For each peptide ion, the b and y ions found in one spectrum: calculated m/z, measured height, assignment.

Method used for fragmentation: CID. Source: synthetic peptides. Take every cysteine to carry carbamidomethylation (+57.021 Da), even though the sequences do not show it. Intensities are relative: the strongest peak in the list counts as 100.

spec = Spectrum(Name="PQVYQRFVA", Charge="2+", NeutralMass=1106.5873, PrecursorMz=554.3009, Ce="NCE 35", mzs=np.array([226.119, 325.187, 336.192, 386.709, 441.745, 460.243, 488.250, 492.293, 505.775, 509.777, 616.309, 620.352, 772.410, 783.415, 882.483, 919.478, 1010.542]), intensities=np.array([25, 13, 2, 10, 4, 39, 22, 10, 7, 100, 3, 9, 5, 38, 52, 7, 5]), ion=["b2", "b3", "y3", "b6++", "y7++", "b7++", "b4", "y4", "y8++", "b8++", "b5", "y5", "b6", "y6", "y7", "b7", "y8"])

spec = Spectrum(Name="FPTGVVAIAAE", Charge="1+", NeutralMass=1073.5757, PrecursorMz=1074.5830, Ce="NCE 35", mzs=np.array([403.198, 474.256, 502.266, 573.324, 601.334, 672.372, 729.414, 785.456, 830.462, 856.493, 927.515]), intensities=np.array([2, 5, 11, 17, 17, 40, 8, 100, 3, 91, 82]), ion=["b4", "y5", "b5", "y6", "b6", "b7", "y8", "b8", "y9", "b9", "y10"])

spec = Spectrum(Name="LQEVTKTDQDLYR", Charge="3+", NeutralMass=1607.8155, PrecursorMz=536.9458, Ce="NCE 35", mzs=np.array([242.150, 371.193, 451.266, 458.243, 470.261, 519.764, 566.293, 570.288, 571.309, 619.822, 684.344, 694.352, 748.373]), intensities=np.array([12, 3, 2, 2, 2, 3, 2, 8, 1, 16, 100, 2, 4]), ion=["b2", "b3", "y3", "b8++", "b4", "y8++", "y4", "y9++", "b5", "y10++", "y11++", "y5", "y12++"])

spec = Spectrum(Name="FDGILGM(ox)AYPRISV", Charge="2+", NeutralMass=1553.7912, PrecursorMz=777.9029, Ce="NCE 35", mzs=np.array([263.103, 320.124, 433.208, 474.303, 546.292, 561.802, 571.356, 603.314, 618.344, 619.305, 646.855, 675.847, 704.369, 719.363, 734.420, 750.349, 805.457, 821.386, 952.492, 984.450, 1009.514, 1081.502, 1122.598, 1237.603, 1350.688]), intensities=np.array([2, 3, 4, 5, 6, 3, 100, 2, 1, 7, 5, 26, 3, 19, 23, 11, 14, 9, 5, 42, 30, 3, 19, 2, 1]), ion=["b2", "b3", "b4", "y4", "b5", "y10++", "y5", "b6", "y11++", "b11++", "y12++", "b12++", "y13++", "b13++", "y6", "b7", "y7", "b8", "y8", "b9", "y9", "b10", "y10", "b11", "b12"])

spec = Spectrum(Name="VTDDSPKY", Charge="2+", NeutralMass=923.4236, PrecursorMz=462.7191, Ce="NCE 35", mzs=np.array([182.081, 201.123, 310.176, 316.150, 362.661, 372.182, 407.229, 413.185, 431.177, 494.261, 518.209, 609.288, 615.262, 724.315, 743.357, 825.362]), intensities=np.array([16, 30, 4, 4, 8, 14, 11, 6, 14, 11, 4, 13, 2, 100, 14, 20]), ion=["y1", "b2", "y2", "b3", "y6++", "b7++", "y3", "y7++", "b4", "y4", "b5", "y5", "b6", "y6", "b7", "y7"])

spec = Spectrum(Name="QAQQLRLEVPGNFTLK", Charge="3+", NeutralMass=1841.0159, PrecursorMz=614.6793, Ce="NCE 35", mzs=np.array([311.682, 388.719, 438.253, 484.270, 533.804, 582.330, 637.367, 679.377, 693.909, 757.938, 776.430, 821.967, 857.486, 875.499, 967.532, 1066.600]), intensities=np.array([4, 65, 7, 15, 39, 2, 13, 7, 9, 7, 100, 17, 2, 11, 2, 7]), ion=["y5++", "y7++", "y8++", "b8++", "b9++", "b10++", "y11++", "y6", "y12++", "y13++", "y7", "y14++", "y15++", "y8", "b8", "b9"])

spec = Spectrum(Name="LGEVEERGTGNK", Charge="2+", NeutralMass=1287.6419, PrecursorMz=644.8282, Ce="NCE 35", mzs=np.array([261.156, 300.155, 316.677, 318.177, 381.199, 399.224, 419.225, 445.720, 476.246, 486.243, 495.254, 514.754, 528.266, 559.775, 571.775, 588.286, 632.347, 657.309, 761.390, 813.410, 870.432, 890.433, 971.479, 989.501, 1028.501, 1118.544, 1142.544, 1175.565]), intensities=np.array([6, 31, 1, 11, 9, 10, 6, 5, 18, 9, 74, 3, 8, 40, 5, 100, 41, 4, 61, 26, 8, 79, 31, 30, 21, 5, 42, 7]), ion=["y2", "b3", "y6++", "y3", "y7++", "b4", "y4", "y8++", "y5", "b9++", "y9++", "b10++", "b5", "y10++", "b11++", "y11++", "y6", "b6", "y7", "b7", "b8", "y8", "b9", "y9", "b10", "y10", "b11", "y11"])

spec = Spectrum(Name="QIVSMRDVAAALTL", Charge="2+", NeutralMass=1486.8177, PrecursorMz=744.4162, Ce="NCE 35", mzs=np.array([233.150, 242.150, 346.234, 417.271, 428.250, 465.274, 488.308, 500.766, 530.795, 536.284, 559.345, 571.803, 623.845, 628.345, 658.413, 678.869, 680.387, 715.392, 773.440, 830.419, 929.541, 1000.524, 1071.562, 1142.599, 1147.614, 1255.683]), intensities=np.array([5, 1, 8, 5, 3, 1, 5, 3, 1, 22, 8, 100, 3, 87, 2, 100, 6, 15, 3, 3, 16, 17, 31, 32, 2, 10]), ion=["y2", "b2", "y3", "y4", "b4", "y9++", "y5", "b9++", "y10++", "b10++", "y6", "b11++", "y12++", "b12++", "y7", "b13++", "y13++", "b6", "y8", "b7", "y9", "b9", "b10", "b11", "y11", "b12"])

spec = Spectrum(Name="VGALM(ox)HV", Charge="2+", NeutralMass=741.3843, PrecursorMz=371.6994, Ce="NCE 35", mzs=np.array([118.086, 157.097, 228.134, 255.145, 258.136, 293.655, 313.160, 322.165, 341.218, 402.181, 488.254, 515.265, 586.302, 625.313, 643.323]), intensities=np.array([8, 37, 18, 8, 2, 51, 28, 45, 10, 26, 3, 35, 78, 17, 100]), ion=["y1", "b2", "b3", "y2", "y4++", "y5++", "b6++", "y6++", "b4", "y3", "b5", "y4", "y5", "b6", "y6"])

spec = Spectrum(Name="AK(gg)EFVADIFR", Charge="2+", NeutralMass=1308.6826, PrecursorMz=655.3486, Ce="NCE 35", mzs=np.array([314.182, 322.187, 435.271, 443.225, 550.298, 590.293, 619.830, 621.336, 689.362, 720.404, 760.399, 867.472, 875.426, 988.510, 996.515, 1135.578]), intensities=np.array([21, 14, 22, 32, 22, 17, 14, 62, 28, 39, 11, 66, 10, 10, 100, 5]), ion=["b2", "y2", "y3", "b3", "y4", "b4", "y9++", "y5", "b5", "y6", "b6", "y7", "b7", "b8", "y8", "b9"])

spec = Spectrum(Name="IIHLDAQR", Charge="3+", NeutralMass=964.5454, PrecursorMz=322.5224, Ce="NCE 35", mzs=np.array([175.119, 182.621, 227.175, 245.124, 296.676, 301.666, 303.178, 364.234, 370.196, 374.215, 426.738, 489.242, 602.326]), intensities=np.array([1, 2, 2, 2, 9, 5, 4, 6, 15, 7, 100, 4, 4]), ion=["y1", "b3++", "b2", "y4++", "b5++", "y5++", "y2", "b3", "y6++", "y3", "y7++", "y4", "y5"])

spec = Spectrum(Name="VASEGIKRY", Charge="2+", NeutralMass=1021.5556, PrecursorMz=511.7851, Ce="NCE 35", mzs=np.array([171.113, 182.081, 258.145, 318.695, 338.182, 383.216, 387.187, 421.248, 426.732, 444.209, 462.251, 466.277, 557.293, 579.361, 636.383, 765.425, 841.489, 852.457, 923.495]), intensities=np.array([7, 10, 5, 7, 12, 5, 5, 39, 100, 2, 63, 17, 2, 7, 51, 10, 5, 27, 2]), ion=["b2", "y1", "b3", "y5++", "y2", "y6++", "b4", "b8++", "y7++", "b5", "y8++", "y3", "b6", "y4", "y5", "y6", "b8", "y7", "y8"])